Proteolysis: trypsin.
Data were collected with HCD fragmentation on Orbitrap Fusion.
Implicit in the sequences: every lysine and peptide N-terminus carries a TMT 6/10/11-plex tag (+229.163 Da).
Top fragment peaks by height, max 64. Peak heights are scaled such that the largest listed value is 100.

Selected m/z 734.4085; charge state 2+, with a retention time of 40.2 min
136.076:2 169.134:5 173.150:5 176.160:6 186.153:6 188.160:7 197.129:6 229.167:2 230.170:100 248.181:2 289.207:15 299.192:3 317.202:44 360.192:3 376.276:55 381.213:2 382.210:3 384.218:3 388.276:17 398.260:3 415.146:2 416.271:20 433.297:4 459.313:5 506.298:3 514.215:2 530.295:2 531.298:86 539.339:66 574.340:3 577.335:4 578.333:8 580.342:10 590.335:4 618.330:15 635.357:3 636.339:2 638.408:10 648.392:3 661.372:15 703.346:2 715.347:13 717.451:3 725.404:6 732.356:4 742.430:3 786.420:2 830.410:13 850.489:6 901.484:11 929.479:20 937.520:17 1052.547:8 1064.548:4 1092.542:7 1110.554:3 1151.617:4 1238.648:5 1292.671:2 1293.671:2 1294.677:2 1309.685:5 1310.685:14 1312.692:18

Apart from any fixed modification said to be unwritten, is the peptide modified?
Nope.

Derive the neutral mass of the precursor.
The neutral mass is 1466.802 Da, from (m/z − 1.00728) × 2.

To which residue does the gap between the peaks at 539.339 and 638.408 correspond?
The gap equals 99.069 and corresponds to valine (V), which has a residue mass of 99.068.

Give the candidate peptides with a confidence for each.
{"SVDSDPVYK": "almost certain"}

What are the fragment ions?
- 376.276: y1
- 539.339: y2
- 638.408: y3
- 850.489: y5
- 937.520: y6
- 1052.547: y7
- 1151.617: y8
- 317.202: b1
- 416.271: b2
- 531.298: b3
- 618.330: b4
- 830.410: b6
- 929.479: b7
- 1092.542: b8
- 717.451: y4-H2O
- 398.260: b2-H2O
- 715.347: b5-H2O
- 289.207: a1
- 388.276: a2
- 590.335: a4
- 901.484: a7
- 1064.548: a8
- 725.404: prec-H2O++
- 169.134: internal PV-CO
- 197.129: internal PV
- 360.192: internal PVY
- 415.146: internal DSDP
- 136.076: Y immonium
- 230.170: tag ion

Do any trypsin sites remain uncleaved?
Zero.

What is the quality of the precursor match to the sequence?
The expected m/z is 734.4084, making the error +0.1 ppm.

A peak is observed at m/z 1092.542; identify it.
m/z 1092.542 is assigned as b8, that is, the first 8 residues (SVDSDPVY), charge 1+.